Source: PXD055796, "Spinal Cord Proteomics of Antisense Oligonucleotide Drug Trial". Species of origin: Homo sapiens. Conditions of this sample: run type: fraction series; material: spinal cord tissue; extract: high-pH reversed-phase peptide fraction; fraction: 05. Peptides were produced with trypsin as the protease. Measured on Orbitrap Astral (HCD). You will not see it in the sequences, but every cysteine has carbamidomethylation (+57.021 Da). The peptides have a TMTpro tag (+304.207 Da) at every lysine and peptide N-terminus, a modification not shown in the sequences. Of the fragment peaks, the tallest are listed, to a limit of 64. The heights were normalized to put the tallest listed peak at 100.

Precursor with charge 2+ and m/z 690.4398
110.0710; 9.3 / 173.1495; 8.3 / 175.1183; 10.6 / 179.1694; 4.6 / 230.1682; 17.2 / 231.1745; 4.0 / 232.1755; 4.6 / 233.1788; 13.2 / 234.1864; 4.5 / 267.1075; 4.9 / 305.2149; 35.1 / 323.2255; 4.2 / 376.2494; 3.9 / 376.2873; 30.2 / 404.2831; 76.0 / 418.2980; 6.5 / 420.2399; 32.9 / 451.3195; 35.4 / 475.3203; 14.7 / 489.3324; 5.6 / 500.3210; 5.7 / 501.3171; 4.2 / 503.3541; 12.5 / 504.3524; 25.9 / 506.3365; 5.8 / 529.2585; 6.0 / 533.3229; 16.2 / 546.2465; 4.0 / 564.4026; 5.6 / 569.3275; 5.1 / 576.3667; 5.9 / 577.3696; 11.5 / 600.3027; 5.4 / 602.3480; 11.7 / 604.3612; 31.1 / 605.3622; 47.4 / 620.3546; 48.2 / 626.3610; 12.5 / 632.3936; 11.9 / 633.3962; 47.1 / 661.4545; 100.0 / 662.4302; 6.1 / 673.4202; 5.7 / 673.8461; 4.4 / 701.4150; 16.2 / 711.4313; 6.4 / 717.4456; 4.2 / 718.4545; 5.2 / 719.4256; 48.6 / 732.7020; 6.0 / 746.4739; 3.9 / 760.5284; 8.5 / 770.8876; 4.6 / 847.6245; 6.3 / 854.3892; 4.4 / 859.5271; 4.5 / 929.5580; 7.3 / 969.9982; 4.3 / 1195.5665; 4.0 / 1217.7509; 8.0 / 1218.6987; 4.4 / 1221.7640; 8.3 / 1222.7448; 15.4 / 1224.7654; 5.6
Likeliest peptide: DLSVPLK
Certainty: fairly high, 85%
Alternatives: EVSVPLK - very low, 15%
Different peptides fit this precursor.
Chemical formula: C51[13C]14H112N10[15N]4O17; Mass error: -2.2 ppm; Share of listed intensity explained: 39%; Source protein: AP-3 complex subunit delta-1 (AP3D1, O14617); Location: 708-714; Precursor neutral mass: 1378.865 Da; Order taken from the database: none
Peak assignments for the first candidate: 305.2149 = tag ion, 420.2399 = b1, 451.3195 = y1, 533.3229 = b2, 564.4026 = y2, 602.3480 = b3-H2O, 620.3546 = b3, 661.4545 = y3, 701.4150 = b4-H2O, 719.4256 = b4, 760.5284 = y4, 929.5580 = b6